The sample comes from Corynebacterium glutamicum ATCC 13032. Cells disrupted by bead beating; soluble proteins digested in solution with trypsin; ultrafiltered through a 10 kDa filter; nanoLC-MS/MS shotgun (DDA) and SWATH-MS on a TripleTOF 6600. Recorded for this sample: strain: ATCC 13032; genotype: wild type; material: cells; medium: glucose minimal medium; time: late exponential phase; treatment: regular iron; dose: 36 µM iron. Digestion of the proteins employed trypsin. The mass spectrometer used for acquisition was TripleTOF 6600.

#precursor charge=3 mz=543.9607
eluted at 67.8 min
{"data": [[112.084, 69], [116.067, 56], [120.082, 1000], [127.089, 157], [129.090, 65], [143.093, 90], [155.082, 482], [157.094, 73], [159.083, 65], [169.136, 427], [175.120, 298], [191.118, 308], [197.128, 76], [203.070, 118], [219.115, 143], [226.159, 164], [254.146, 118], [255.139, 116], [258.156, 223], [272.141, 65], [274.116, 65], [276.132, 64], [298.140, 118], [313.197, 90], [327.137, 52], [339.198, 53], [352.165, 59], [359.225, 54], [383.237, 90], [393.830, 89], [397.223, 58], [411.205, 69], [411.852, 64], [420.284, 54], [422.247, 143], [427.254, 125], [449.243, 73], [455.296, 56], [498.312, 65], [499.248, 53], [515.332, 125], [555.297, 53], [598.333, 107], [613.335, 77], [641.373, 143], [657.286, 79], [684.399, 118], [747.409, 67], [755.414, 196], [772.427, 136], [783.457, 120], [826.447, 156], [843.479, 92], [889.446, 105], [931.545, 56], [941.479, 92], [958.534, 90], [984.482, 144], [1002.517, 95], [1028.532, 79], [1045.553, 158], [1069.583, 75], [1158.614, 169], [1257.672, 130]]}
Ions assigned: 175.120 [y1 +R]; 515.332 [y4 +ALR]; 843.479 [y8]; 422.247 [y8 2+]; 1045.553 [y10 +SD]; 1158.614 [y11 +L]; 1257.672 [y12 +V]; 219.115 [b2 +AF]; 276.132 [b3 +G]; 498.312 [y4-NH3]; 613.335 [y5-NH3]; 755.414 [y7-NH3]; 826.447 [y8-NH3]; 941.479 [y9-NH3]; 1028.532 [y10-NH3]; 191.118 [a2]; 120.082 [imm F]
Peptide candidates: {"AFGPVLSDAAADALRR": 0.99}
Modified residues: none | Molecular formula: C71H116N22O22 | Calculated monoisotopic mass: 1628.8635 Da | Precursor mass error: -2.0 ppm | Bonds covered: 8 of 15 | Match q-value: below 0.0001 | Protein match: 3-oxoacyl-(Acyl-carrier-protein) synthase (Cgl2495, Q8NMS0) | Observed mass: 1628.860 Da | Order taken from the database: A1-F2, S7-D8, A9-D12, A13-R15